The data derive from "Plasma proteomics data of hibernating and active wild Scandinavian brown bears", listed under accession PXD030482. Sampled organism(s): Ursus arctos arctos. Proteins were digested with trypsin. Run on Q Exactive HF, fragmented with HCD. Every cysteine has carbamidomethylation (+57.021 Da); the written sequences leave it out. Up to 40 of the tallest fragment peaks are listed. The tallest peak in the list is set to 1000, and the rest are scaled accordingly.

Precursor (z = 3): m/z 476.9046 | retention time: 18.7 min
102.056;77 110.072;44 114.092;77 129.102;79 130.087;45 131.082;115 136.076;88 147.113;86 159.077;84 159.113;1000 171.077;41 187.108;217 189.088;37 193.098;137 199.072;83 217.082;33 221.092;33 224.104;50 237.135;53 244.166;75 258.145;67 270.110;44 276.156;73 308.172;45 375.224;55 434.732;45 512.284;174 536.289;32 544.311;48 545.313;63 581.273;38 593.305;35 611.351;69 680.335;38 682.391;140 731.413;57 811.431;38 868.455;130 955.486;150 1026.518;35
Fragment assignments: 147.11 is y(1), 276.16 is y(2), 375.22 is y(3), 512.28 is y(4), 611.35 is y(5), 682.39 is y(6), 811.43 is y(7), 868.46 is y(8), 434.73 is y(8)++, 955.49 is y(9), 1026.52 is y(10), 187.11 is b(2), 129.10 is y(1)-H2O, 130.09 is y(1)-NH3, 258.15 is y(2)-H2O, 159.11 is a(2), 131.08 is SA-CO internal, 159.08 is SA internal, 189.09 is ES-CO internal, 199.07 is ES-H2O internal, 217.08 is ES internal, 237.14 is VH internal, 308.17 is AVH internal, 102.06 is immonium E, 110.07 is immonium H
Likeliest peptide: SVESASGEAVHVEK
Match probability: 99%
Precursor mass error: +1.9 ppm | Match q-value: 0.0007 | Observed mass: 1427.692 Da | Specificity: one end was not made by the enzyme